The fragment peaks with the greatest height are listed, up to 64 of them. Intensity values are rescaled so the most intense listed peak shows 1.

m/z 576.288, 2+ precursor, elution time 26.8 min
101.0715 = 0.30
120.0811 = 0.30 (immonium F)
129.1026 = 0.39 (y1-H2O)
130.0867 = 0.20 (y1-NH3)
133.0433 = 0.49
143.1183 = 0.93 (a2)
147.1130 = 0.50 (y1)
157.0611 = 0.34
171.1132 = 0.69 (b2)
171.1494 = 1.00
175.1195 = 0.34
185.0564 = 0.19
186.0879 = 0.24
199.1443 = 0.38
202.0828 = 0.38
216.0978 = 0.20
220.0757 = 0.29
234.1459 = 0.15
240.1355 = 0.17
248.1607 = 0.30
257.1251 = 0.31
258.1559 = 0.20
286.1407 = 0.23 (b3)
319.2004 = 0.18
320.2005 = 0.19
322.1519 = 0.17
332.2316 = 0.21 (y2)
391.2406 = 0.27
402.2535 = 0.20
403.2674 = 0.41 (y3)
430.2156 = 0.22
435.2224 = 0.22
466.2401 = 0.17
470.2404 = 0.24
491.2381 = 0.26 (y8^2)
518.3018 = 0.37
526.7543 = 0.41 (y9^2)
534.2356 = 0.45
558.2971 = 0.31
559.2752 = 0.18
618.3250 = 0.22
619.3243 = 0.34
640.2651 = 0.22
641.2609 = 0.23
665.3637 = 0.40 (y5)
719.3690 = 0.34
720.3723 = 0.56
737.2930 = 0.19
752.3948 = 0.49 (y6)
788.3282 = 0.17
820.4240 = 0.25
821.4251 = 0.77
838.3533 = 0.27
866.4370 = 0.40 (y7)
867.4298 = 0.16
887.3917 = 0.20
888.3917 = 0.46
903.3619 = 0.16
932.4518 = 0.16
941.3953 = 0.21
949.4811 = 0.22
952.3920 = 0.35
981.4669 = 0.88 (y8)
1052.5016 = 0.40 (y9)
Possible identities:
1. VADNSFDAK[Carbamidomethyl]K [good, 90%]
Modified residues: carbamidomethylation on K9
Molecular formula: C49H78N14O18
Bonds covered: 8 of 9
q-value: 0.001
Taxon: Gallus gallus
Neutral mass: 1150.561 Da
Residues the ladder does not order: F6-D7

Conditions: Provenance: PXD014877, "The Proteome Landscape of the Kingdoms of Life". Sample conditions: organism: Gallus gallus; fraction: high-pH fraction 7. Peptides were generated by digestion with trypsin. These are HCD spectra acquired on Q Exactive.